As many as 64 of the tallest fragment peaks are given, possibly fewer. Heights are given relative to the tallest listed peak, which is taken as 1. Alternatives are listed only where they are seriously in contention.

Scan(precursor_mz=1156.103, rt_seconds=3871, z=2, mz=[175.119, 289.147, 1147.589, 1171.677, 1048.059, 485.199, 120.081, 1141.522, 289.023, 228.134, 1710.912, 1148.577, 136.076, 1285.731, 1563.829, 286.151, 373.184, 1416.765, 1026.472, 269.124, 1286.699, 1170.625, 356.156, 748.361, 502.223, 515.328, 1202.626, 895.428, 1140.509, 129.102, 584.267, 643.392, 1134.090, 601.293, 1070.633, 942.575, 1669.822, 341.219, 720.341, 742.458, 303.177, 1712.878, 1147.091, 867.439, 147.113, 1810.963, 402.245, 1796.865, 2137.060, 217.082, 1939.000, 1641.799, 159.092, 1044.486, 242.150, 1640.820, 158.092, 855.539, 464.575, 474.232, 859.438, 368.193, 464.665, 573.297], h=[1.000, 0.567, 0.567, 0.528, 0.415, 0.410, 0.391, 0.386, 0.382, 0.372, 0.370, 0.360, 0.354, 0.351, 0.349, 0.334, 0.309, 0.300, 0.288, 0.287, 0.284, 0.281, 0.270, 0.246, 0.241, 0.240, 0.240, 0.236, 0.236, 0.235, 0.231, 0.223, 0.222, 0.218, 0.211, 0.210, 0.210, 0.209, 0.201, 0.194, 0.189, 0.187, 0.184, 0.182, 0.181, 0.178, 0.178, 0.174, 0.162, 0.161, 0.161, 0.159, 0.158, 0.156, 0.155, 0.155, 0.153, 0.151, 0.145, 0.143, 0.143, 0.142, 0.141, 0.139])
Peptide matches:
1. SEREVFFMNTQSIVQLVQR	99%
Modified residues: none | Chemical formula: C101H163N29O31S | Calculated monoisotopic mass: 2310.1791 Da | From protein: Acetyl-CoA carboxylase 1 (ACACA, Q13085) | Residues: 956-974
Identified fragments:
120.081	Imm-F
158.092	y1-NH3
175.119	y1
217.082	b2
228.134	internal-VQ
242.150	internal-QL
286.151	y2-NH3
303.177	y2
341.219	internal-IVQ
356.156	b3-NH3
373.184	b3
402.245	y3
474.232	a4
485.199	b4-NH3
502.223	b4
515.328	y4
573.297	a5
584.267	b5-NH3
601.293	b5
643.392	y5
742.458	y6
748.361	b6
855.539	y7
867.439	a7
895.428	b7
942.575	y8
1026.472	b8
1048.059	y17 2+
1070.633	y9
1140.509	b9
1147.091	prec-H2O 2+
1147.589	prec-NH3 2+
1171.677	y10
1285.731	y11
1416.765	y12
1563.829	y13
1710.912	y14
1796.865	b15
1939.000	y16
2137.060	b18

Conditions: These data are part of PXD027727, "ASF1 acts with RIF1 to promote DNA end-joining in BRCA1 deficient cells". Derived from Homo sapiens. Conditions of this sample: strain: HEK293T; material: cells; genotype: overexpression of SFB-tagged ASF1B; treatment: bait: SFB-ASF1B; extract: tandem affinity purification. Peptides were produced with trypsin as the protease. Spectra were recorded on Q Exactive HF using HCD fragmentation.